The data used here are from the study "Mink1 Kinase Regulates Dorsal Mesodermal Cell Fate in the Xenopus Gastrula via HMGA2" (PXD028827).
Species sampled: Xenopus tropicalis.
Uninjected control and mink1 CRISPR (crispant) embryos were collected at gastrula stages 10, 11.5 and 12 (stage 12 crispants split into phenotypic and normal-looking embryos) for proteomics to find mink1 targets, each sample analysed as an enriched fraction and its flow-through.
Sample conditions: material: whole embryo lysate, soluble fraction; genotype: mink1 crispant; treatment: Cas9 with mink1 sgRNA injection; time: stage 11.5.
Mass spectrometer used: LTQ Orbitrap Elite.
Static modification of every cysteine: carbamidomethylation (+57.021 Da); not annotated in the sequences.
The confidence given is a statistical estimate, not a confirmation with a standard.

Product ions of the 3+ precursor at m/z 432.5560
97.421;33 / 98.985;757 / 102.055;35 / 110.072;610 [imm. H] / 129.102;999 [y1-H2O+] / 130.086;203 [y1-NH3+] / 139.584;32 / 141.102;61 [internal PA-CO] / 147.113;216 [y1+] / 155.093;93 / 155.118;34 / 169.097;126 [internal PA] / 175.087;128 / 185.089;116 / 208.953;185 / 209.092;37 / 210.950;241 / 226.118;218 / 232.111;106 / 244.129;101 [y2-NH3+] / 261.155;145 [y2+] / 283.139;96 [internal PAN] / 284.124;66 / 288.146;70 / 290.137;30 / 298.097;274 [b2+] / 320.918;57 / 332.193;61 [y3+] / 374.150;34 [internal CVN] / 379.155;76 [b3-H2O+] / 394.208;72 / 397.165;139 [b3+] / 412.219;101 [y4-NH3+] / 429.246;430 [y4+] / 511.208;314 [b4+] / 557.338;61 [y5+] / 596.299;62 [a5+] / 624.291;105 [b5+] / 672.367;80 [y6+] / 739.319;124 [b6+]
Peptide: HCVNLDKPANK
Certainty: very high
Chemical formula: C54H90N18O17S | Monoisotopic mass: 1294.6452 Da | Mass error: +0.7 ppm | Protein match: Leucine-rich PPR motif-containing protein, mitochondrial (lrpprc, Q28C74) | Location: 367-377 | Protein's organism: Xenopus tropicalis | Measured neutral mass: 1294.646 Da